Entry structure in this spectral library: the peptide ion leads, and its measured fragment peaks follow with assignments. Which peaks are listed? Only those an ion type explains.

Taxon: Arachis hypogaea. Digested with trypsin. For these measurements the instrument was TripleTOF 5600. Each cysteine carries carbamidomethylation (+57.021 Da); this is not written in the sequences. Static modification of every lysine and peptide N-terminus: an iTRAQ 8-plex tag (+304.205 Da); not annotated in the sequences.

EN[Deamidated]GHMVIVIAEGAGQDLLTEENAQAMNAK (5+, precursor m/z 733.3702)
451.314(100) (y1)
1086.548(94) (b7)
1185.625(92) (b8)
973.462(92) (b6)
874.397(68) (b5)
1298.709(33) (b9)
767.439(30) (y4)
259.091(29) (internal-EE)
522.356(27) (y2)
636.389(22) (y3)
750.407(20) (y4-NH3)
743.366(20) (b4)
231.097(19) (internal-TE)
1369.734(19) (b10)
606.294(16) (b3)
549.285(12) (b2)
434.260(11) (b1)
Confidence: very strong

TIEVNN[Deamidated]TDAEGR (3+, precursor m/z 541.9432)
648.379(100) (b3)
432.219(89) (y4)
547.237(56) (y5)
232.139(54) (y2)
519.337(49) (b2)
648.287(47) (y6)
877.372(38) (y8)
763.328(28) (y7)
361.182(22) (y3)
860.345(21) (y8-NH3)
215.113(20) (y2-NH3)
175.118(18) (y1)
747.464(18) (b4)
501.332(17) (b2-H2O)
620.393(15) (a3)
746.303(13) (y7-NH3)
102.054(10) (imm(E))
217.082(9) (internal-N[Deamidated]T)
745.315(9) (y7-H2O)
491.358(9) (a2)
326.146(8) (y9+++)
976.433(8) (y9)
959.403(8) (y9-NH3)
Confidence: very strong